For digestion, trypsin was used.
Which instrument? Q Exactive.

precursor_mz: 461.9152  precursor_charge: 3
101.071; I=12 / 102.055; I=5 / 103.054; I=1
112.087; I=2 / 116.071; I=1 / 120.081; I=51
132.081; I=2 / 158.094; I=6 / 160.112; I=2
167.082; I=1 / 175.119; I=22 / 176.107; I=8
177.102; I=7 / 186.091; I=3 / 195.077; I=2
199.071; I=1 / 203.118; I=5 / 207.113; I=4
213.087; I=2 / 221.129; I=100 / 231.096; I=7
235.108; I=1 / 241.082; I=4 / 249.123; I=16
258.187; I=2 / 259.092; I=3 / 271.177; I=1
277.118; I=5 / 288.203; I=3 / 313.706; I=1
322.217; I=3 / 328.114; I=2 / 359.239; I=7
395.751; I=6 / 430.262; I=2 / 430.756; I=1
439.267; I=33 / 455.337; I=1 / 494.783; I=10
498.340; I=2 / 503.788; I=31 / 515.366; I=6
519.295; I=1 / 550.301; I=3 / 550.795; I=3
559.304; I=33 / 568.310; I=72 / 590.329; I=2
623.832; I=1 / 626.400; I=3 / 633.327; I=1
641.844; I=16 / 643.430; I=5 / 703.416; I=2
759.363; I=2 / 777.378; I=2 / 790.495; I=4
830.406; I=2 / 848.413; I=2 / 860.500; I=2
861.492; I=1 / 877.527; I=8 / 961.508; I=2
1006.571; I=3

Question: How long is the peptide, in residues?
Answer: 11 residues long.

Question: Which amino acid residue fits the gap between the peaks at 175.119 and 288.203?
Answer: Observed difference: 113.084. Matching residue: leucine or isoleucine (L/I). Residue mass: 113.084.

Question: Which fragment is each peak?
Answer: y_1 175.119 | y_2 288.203 | y_3 359.239 | y_4 515.366 | y_4++ 258.187 | y_5 643.430 | y_5++ 322.217 | y_6 790.495 | y_6++ 395.751 | y_7 877.527 | y_7++ 439.267 | y_8 1006.571 | y_8++ 503.788 | y_9++ 568.310 | y_10++ 641.844 | b_2 249.123 | y_1-NH3 158.094 | y_2-NH3 271.177 | y_4-NH3 498.340 | y_5-NH3 626.400 | y_5-NH3++ 313.706 | y_7-NH3 860.500 | y_7-H2O++ 430.262 | y_7-NH3++ 430.756 | y_8-H2O++ 494.783 | y_9-H2O++ 559.304 | y_10-NH3++ 633.327 | a_2 221.129 | int SF-CO 207.113 | int EE-CO 231.096 | int SF 235.108 | int EE-H2O 241.082 | int EE 259.092 | int FE 277.118 | int SFQK[+28.0313] 519.295 | imm. Q 101.071 | imm. E 102.055 | imm. R-NH3 112.087 | imm. F 120.081

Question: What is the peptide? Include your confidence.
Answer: TFEESFQK[+28.0313]ALR
Estimated probability: 90%
Other contenders: none

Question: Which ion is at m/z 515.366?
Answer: m/z 515.366 corresponds to y_4, i.e. the last 4 residues (KALR), charge 1+.